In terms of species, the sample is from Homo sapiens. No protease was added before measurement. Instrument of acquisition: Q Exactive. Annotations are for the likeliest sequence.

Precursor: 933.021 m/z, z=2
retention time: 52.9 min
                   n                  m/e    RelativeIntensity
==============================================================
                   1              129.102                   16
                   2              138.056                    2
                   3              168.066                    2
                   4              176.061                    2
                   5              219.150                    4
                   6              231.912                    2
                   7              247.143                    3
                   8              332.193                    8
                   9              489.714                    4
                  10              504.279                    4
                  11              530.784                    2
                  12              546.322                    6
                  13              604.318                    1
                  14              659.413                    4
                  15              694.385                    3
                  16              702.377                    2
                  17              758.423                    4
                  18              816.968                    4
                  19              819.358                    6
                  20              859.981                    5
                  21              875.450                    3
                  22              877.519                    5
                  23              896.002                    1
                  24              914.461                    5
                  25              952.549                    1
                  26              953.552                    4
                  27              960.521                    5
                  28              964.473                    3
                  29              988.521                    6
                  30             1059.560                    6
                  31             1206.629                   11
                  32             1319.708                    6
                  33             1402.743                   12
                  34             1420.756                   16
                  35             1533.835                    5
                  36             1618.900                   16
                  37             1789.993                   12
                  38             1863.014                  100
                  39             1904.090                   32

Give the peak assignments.
a2 at 219.150; b2 at 247.143; y4 at 332.193; b4 at 504.279; y6 at 546.322; y7 at 659.413; b12-NH3++ at 702.377; b13-H2O++ at 758.423; b15++ at 859.981; y9 at 877.519; a8 at 960.521; b8 at 988.521; b9 at 1059.560; b10 at 1206.629; b11 at 1319.708; b12-H2O at 1402.743; b12 at 1420.756; b13 at 1533.835; y15 at 1618.900; b16 at 1789.993

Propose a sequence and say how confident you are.
FVKEFSHIAFLTIKGAG
Estimated probability: 99%